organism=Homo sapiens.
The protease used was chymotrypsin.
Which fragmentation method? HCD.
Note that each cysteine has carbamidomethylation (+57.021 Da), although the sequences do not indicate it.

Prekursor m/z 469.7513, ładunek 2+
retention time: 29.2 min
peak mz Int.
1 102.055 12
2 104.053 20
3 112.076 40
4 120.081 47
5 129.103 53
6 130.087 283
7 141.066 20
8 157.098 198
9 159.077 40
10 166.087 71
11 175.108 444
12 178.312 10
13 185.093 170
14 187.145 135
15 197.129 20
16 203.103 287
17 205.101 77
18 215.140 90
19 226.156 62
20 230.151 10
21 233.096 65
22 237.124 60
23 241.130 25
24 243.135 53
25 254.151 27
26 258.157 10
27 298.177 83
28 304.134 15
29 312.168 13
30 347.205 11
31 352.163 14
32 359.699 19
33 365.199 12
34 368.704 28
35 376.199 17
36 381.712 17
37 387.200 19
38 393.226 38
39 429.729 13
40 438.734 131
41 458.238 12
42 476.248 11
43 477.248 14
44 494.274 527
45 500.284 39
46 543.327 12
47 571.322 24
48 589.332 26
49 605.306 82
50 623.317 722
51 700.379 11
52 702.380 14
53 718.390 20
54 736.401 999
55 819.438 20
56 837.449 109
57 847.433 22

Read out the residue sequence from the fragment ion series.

With a charge of 2+, the precursor at m/z 469.7513 amounts to 937.488 Da as a neutral molecule.

y ladder, read from the C-terminal end, beginning with water plus a proton (19.018):
y1 166.087: +147.069 = F
y2 237.124: +71.037 = A
y3 393.226: +156.102 = R
y4 494.274: +101.048 = T
y5 623.317: +129.043 = E
y6 736.401: +113.084 = L/I
y7 837.449: +101.048 = T
Step from the last y ion to MH+: 101.05 = T

Reading the b ions from the N-terminus, with a proton (1.007) as the start:
b2 203.103: +202.096 = a gap consistent with A + M, or T + T
b? 702.380: +499.277 = unidentified residues
(MH+ - H2O) less the final b ion: 218.10 = a gap consistent with A + F

The spectrum matches TTLETRAF, whose calculated mass is 937.487 Da. The mass differences alone cannot distinguish L from I.

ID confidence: confident
Interpreted peaks: 102.06 -> imm E; 120.08 -> imm F; 166.09 -> y1; 175.11 -> a2; 185.09 -> b2-H2O; 187.15 -> internal-TL-CO; 197.13 -> internal-TL-H2O; 203.10 -> b2; 215.14 -> internal-TL; 237.12 -> y2; 243.14 -> internal-LE; 258.16 -> internal-TR; 298.18 -> b3-H2O; 359.70 -> y6-H2O²⁺; 368.70 -> y6²⁺; 376.20 -> y3-NH3; 387.20 -> internal-ETR; 393.23 -> y3; 458.24 -> internal-ETRA; 477.25 -> y4-NH3; 494.27 -> y4; 500.28 -> internal-LETR; 605.31 -> y5-H2O; 623.32 -> y5; 702.38 -> b6; 718.39 -> y6-H2O; 736.40 -> y6; 819.44 -> y7-H2O; 837.45 -> y7